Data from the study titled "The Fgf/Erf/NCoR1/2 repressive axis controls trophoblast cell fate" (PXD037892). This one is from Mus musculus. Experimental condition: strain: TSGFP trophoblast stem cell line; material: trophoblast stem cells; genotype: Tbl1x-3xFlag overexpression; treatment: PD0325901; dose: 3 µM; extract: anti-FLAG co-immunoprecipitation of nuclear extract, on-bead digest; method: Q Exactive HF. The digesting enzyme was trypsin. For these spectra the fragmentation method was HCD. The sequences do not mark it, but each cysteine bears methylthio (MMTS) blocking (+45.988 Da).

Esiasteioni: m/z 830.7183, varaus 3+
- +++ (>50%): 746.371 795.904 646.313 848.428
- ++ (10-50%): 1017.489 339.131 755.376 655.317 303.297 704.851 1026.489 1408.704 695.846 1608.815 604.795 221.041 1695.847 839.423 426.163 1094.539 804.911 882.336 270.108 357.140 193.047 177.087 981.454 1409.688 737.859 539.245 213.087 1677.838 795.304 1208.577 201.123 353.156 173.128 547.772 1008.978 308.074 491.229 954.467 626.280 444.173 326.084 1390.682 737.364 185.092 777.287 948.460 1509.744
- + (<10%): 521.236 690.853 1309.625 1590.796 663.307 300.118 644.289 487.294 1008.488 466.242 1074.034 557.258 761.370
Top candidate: TNHIGHTGYLNTVTVSPDGSLCAS, secure
PTMs: only the fixed ones
Elemental formula: C104H164N30O37S2
Calculated mass: 2489.1315 Da
From protein: Small ribosomal subunit protein RACK1 (Rack1, P68040)
Organism: Mus musculus
Termini: one end was not made by the enzyme
Annotation: 173.13 -> internal TV-28, 177.09 -> y2, 185.09 -> internal SP, 193.05 -> internal CA-28, 201.12 -> internal TV, 213.09 -> internal PD, 221.04 -> internal CA, 270.11 -> internal PDG, 300.12 -> internal SPD, 308.07 -> y3-18, 326.08 -> y3, 353.16 -> b3, 357.14 -> internal SPDG, 466.24 -> b4, 491.23 -> b9^2, 547.77 -> b10^2, 604.80 -> b11^2, 646.31 -> b12-18^2, 655.32 -> b12^2, 695.85 -> b13-18^2, 704.85 -> b13^2, 746.37 -> b14-18^2, 755.38 -> b14^2, 761.37 -> b7, 777.29 -> y8-18, 795.30 -> y8, 795.90 -> b15-18^2, 804.91 -> b15^2, 839.42 -> b16-18^2, 848.43 -> b16^2, 882.34 -> y9, 954.47 -> b18^2, 981.45 -> b9, 1017.49 -> b20-18^2, 1026.49 -> b20^2, 1074.03 -> b21-18^2, 1094.54 -> b10, 1208.58 -> b11, 1309.63 -> b12, 1390.68 -> b13-18, 1408.70 -> b13, 1509.74 -> b14, 1590.80 -> b15-18, 1608.82 -> b15, 1677.84 -> b16-18, 1695.85 -> b16